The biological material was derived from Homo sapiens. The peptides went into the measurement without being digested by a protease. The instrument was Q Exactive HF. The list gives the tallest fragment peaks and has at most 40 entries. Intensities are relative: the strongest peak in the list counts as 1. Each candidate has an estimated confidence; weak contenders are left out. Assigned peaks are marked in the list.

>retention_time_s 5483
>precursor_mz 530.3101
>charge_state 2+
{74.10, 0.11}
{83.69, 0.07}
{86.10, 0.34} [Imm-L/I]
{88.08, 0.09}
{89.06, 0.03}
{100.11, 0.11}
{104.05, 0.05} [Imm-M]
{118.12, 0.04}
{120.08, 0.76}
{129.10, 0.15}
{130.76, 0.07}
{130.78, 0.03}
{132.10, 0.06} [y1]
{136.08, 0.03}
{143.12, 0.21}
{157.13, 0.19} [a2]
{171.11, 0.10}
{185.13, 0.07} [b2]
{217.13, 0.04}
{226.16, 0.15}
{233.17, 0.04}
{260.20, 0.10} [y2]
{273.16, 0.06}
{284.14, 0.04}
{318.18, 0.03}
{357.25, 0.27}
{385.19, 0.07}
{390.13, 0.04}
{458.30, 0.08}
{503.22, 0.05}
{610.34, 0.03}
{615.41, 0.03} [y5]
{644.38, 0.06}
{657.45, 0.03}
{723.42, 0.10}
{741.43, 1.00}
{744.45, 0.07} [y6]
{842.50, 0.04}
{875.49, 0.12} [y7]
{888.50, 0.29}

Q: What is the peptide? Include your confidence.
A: ALMEEILKL
Match probability: 99%
Likely also present: GLFPWTPKL (2+), giving 171.11 b2, 318.18 b3, 357.25 y3, 458.30 y4, 644.38 y5, 741.43 y6, 888.50 y7